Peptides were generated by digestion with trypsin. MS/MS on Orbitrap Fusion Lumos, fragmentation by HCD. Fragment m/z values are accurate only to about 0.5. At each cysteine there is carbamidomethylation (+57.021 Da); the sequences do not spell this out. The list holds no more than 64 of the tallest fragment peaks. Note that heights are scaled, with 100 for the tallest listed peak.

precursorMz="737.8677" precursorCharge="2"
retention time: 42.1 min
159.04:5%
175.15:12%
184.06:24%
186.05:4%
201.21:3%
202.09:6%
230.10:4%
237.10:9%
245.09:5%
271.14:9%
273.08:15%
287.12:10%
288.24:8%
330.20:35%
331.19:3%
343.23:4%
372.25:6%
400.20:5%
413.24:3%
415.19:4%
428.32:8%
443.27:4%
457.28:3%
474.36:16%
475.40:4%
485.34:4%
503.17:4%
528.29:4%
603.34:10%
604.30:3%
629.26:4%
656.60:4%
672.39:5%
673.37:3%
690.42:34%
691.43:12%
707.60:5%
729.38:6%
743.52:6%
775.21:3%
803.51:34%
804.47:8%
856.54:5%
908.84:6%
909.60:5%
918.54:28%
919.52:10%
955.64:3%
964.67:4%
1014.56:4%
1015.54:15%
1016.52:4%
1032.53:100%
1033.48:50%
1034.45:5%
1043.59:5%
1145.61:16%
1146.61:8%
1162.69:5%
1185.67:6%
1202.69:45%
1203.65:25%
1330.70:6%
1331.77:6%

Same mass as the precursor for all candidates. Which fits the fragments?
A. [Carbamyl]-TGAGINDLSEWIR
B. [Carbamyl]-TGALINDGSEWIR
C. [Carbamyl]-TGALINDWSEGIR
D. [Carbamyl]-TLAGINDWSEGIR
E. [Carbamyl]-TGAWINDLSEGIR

Chosen: A ([Carbamyl]-TGAGINDLSEWIR). Series b and y, matched ions: 16 for A, 9 for B, 7 for C, 5 for D and 8 for E.

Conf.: 0.90
Explained peaks: 175.15 (y1), 288.24 (y2), 474.36 (y3), 603.34 (y4), 690.42 (y5), 803.51 (y6), 918.54 (y7), 1032.53 (y8), 1145.61 (y9), 1202.69 (y10), 1330.70 (y12), 202.09 (b2), 273.08 (b3), 330.20 (b4), 443.27 (b5), 271.14 (y2-NH3), 457.28 (y3-NH3), 1014.56 (y8-H2O), 1015.54 (y8-NH3), 1185.67 (y10-NH3), 184.06 (b2-H2O), 245.09 (a3), 415.19 (a5), 159.04 (immonium W), 475.40 (y3 13C), 604.30 (y4 13C), 691.43 (y5 13C), 804.47 (y6 13C), 919.52 (y7 13C), 1016.52 (y8-NH3 13C), 1033.48 (y8 13C), 1146.61 (y9 13C), 1203.65 (y10 13C), 1331.77 (y12 13C)